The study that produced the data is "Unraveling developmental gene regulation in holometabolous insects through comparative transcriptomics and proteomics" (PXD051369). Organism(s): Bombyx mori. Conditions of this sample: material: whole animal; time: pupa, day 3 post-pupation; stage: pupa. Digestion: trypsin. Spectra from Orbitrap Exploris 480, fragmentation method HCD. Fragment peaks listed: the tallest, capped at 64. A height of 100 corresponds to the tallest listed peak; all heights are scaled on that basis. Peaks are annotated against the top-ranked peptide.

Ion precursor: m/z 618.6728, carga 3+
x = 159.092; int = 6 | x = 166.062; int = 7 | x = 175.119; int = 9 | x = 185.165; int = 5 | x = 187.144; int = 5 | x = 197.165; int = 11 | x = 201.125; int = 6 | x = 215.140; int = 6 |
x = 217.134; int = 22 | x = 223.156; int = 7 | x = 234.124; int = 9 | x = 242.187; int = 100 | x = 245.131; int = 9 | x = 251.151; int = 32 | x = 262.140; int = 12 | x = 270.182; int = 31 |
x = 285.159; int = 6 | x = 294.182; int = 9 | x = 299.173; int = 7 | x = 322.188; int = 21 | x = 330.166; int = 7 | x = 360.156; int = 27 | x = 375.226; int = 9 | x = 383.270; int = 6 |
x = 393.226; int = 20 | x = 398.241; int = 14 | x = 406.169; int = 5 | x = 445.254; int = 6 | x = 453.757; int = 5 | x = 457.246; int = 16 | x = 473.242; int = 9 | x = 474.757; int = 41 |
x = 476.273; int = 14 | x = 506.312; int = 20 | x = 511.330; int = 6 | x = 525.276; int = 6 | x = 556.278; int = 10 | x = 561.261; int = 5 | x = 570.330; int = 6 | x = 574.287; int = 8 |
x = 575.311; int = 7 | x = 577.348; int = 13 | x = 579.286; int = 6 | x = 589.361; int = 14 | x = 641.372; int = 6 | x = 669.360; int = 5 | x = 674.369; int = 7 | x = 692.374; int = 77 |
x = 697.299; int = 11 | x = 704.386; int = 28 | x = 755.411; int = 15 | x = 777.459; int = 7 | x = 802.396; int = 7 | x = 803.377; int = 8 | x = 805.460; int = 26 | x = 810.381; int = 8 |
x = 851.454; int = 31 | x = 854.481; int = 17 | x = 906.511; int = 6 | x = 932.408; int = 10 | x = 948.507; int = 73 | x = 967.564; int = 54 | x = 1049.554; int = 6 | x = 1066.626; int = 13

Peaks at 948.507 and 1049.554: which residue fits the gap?
It works out to 101.047, which fits threonine (T) (residue mass 101.048).

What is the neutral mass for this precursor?
Subtract 1.00728 from the m/z and multiply the result by 3: 1852.997 Da.

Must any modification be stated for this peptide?
No, none to report.

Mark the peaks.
{"y2 +DK": 262.140, "y3 +L": 375.226, "y4 +T": 476.273, "y5 +L": 589.361, "y6 +D": 704.386, "y7 +F": 851.454, "y8 +P": 948.507, "y8++": 474.757, "y9 +T": 1049.554, "y9++": 525.276, "b2 +LH": 251.151, "b3 +A": 322.188, "b4 +A": 393.226, "b5 +L": 506.312, "b6 +A": 577.348, "b7 +D": 692.374, "b8 +L": 805.460, "b9 +T": 906.511, "b9++": 453.757, "b7-H2O": 674.369, "a2": 223.156, "a8": 777.459, "LT-CO internal": 187.144, "LT internal": 215.140, "PF-CO internal": 217.134, "PF internal": 245.131, "DLT internal": 330.166, "PFD internal": 360.156, "PFDL internal": 473.242, "PFDLT internal": 574.287}

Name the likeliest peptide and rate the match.
LHAALADLTPFDLTLDK [0.99]

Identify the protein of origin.
Karst (A0A8R2M7B4), residues 3151 to 3167 (not unique: other genes encoding it, 2).

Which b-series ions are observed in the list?
b2, b3, b4, b5, b6, b7, b8 and b9.

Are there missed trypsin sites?
There are none.